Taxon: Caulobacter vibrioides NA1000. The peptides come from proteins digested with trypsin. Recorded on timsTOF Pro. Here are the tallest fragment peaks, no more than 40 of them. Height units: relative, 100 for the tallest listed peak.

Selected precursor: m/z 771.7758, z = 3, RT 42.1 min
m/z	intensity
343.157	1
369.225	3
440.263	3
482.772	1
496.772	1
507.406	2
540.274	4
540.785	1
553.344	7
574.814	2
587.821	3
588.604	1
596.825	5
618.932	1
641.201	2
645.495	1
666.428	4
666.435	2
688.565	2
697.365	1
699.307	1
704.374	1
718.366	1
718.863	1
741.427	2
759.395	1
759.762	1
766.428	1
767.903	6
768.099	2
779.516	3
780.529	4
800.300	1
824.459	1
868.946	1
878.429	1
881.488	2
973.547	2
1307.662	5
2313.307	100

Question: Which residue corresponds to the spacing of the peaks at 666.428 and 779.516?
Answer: Spacing 113.088 -> leucine or isoleucine (L/I), residue mass 113.084.

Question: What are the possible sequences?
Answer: RVDAVISHNSIDQVILIAPPR, 99%

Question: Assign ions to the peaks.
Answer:
parent 2313.307
y5 553.344
b14²⁺ 767.903
b11²⁺ 596.825
b12 1307.662
y6 666.428
b10²⁺ 540.274
y4 440.263
y3 369.225
b11-H2O²⁺ 587.821
y7 779.516
b7 741.427
b15²⁺ 824.459
b9²⁺ 496.772
b13²⁺ isotope 718.863
b13²⁺ 718.366
b14-NH3²⁺ 759.395

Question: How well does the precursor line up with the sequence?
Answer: From the calculated m/z, 771.7728, an error of +3.9 ppm follows.